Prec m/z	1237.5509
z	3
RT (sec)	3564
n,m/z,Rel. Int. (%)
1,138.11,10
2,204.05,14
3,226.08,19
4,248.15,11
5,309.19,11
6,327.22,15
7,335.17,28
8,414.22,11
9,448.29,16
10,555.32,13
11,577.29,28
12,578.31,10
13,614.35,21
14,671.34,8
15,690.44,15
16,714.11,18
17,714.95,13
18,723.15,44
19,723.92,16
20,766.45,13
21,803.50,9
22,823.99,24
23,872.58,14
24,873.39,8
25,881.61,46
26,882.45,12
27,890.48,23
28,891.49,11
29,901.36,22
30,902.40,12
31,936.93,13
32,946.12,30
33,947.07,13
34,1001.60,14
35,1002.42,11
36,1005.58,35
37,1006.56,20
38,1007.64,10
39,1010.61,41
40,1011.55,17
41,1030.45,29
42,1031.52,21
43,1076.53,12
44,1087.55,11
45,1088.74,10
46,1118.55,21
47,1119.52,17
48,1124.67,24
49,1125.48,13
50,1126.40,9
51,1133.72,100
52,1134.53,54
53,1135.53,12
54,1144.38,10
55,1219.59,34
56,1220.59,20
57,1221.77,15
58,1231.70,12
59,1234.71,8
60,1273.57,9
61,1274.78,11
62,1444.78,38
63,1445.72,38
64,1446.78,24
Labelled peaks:
  248.15 y2 +TK
  335.17 y3 +S
  448.29 y4 +L
  577.29 y5 +E
  690.44 y6 +I
  803.50 y7 +L
  890.48 y8 +S
  1005.58 y9 +D
  1118.55 y10 +I
  1219.59 y11 +T
  1444.78 y13 +PQ
  723.15 y13++
  414.22 b3 +RKE
  614.35 b5 +AE
  671.34 b6 +G
  901.36 b8 +TE
  1030.45 b9 +E
  1087.55 b10 +G
  1144.38 b11 +G
  1273.57 b12 +E
  766.45 b14++ +EE
  823.99 b15++ +D
  881.61 b16++ +D
  946.12 b17++ +E
  1010.61 b18++ +E
  1133.72 b20++ +MD
  936.93 b17-H2O++
  872.58 y8-H2O or b16-H2O++
  578.31 y5 isotope
  891.49 y8 isotope
  902.40 b8 isotope
  1006.56 y9 isotope
  1031.52 b9 isotope
  1119.52 y10 isotope
  1220.59 y11 isotope
  1445.72 y13 isotope
Call: RKEAEGTEEGGEEEDDEEMDPQTIDSLIELSTK via the M+1 peak
Certainty: good
Modified residues: none; Share of listed intensity explained: 67%; Bonds covered: 24 of 32; Protein: Neurosecretory protein VGF (VGF, O15240); Stretches of unproven order: R1-E3, A4-E5, T7-E8, M19-D20, P21-Q22, T32-K33

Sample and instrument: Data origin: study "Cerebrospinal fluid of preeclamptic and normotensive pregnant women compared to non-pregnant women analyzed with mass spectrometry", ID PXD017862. Taxonomy: Homo sapiens. Conditions of this sample: material: cerebrospinal fluid; clinical group: non-pregnant. Enzyme used for proteolysis: trypsin. MS2 spectra: HCD, acquired on Orbitrap Fusion Lumos. Fragments were measured at unit resolution, so match them within 0.5 m/z.